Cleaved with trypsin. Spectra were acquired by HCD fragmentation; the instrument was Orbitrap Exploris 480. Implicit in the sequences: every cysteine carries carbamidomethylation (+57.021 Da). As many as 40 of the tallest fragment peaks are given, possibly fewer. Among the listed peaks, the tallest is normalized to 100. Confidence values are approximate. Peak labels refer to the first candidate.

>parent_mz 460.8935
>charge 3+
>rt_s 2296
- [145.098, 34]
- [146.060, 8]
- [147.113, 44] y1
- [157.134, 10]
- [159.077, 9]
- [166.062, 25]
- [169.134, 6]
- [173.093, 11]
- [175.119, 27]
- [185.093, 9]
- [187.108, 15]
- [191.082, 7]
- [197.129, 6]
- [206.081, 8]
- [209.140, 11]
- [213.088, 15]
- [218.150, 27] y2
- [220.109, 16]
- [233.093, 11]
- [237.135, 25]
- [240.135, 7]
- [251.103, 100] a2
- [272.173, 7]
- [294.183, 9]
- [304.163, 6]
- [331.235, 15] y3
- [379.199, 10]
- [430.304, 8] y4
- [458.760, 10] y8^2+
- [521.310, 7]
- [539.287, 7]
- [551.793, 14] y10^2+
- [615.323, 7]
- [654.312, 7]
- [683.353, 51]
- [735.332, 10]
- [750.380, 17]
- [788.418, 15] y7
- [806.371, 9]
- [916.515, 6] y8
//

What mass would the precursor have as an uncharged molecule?
Multiplying (m/z − 1.00728) by 3 gives a neutral mass of 1379.659 Da.

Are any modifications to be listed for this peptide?
No reportable modification.

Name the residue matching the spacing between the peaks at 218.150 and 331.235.
The residue matching the gap of 113.085 is leucine or isoleucine (L/I), residue mass 113.084.

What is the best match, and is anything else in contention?
  DYGEKDNEVLAK (99%)

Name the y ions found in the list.
y1, y2, y3, y4, y7, y8 and y10.

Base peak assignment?
m/z 251.103 = a2; the first 2 residues (DY), charge 1+, minus CO.

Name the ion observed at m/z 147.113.
m/z 147.113 = y1; the last residue (K), charge 1+.